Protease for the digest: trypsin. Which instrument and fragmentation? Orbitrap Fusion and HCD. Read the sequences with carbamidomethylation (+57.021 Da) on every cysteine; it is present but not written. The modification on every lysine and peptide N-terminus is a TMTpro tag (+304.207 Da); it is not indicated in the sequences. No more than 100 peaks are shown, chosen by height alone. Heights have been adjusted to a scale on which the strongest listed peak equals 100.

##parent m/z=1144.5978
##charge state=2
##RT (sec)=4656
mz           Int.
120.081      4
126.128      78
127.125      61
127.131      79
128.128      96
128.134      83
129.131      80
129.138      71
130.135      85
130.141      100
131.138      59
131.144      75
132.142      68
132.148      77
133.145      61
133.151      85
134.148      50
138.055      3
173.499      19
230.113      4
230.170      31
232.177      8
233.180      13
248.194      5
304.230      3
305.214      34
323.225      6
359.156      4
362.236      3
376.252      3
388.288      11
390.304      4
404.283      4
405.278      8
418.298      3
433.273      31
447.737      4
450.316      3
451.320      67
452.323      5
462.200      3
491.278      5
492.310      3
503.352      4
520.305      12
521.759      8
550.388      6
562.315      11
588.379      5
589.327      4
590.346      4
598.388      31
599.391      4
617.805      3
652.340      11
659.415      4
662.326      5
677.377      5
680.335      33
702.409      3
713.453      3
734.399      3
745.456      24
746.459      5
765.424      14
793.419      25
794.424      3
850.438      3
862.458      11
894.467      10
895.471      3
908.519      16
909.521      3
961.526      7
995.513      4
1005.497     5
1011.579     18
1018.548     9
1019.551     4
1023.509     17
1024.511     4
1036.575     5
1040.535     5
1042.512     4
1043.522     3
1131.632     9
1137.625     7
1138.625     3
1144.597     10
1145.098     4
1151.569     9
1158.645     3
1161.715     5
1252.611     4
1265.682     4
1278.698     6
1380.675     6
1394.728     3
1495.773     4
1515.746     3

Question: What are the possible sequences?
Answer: QSCITEQTQYFFK
Posterior probability: 0.99

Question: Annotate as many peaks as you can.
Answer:
ion	m/z
immonium F	120.081
tag reporter	126.128
tag reporter	127.125
tag reporter	127.131
tag reporter	128.128
tag reporter	128.134
tag reporter	129.131
tag reporter	129.138
tag reporter	130.135
tag reporter	130.141
tag reporter	131.138
tag reporter	131.144
tag reporter	132.142
tag reporter	132.148
tag reporter	133.145
tag reporter	133.151
tag reporter	134.148
int. QT	230.113
cleaved tag	305.214
int. TEQ	359.156
a1+	405.278
b1+	433.273
y1+	451.320
y1+ iso1	452.323
int. SCIT	462.200
a2+	492.310
b2+	520.305
y2+	598.388
y2+ iso1	599.391
a3+	652.340
b3-H2O+	662.326
b3+	680.335
y3+	745.456
y3+ iso1	746.459
a4+	765.424
b4+	793.419
b4+ iso1	794.424
b5+	894.467
b5+ iso1	895.471
y4+	908.519
y4+ iso1	909.521
a6+	995.513
b6-H2O+	1005.497
b6+	1023.509
b6+ iso1	1024.511
y5+	1036.575
y6+	1137.625
y6+ iso1	1138.625
prec++	1144.597
prec++ iso1	1145.098
b7+	1151.569
b8+	1252.611
y7+	1265.682
b9+	1380.675
y8+	1394.728
y9+	1495.773

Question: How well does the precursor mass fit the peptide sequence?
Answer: Calculated m/z: 1144.5975; error: +0.3 ppm.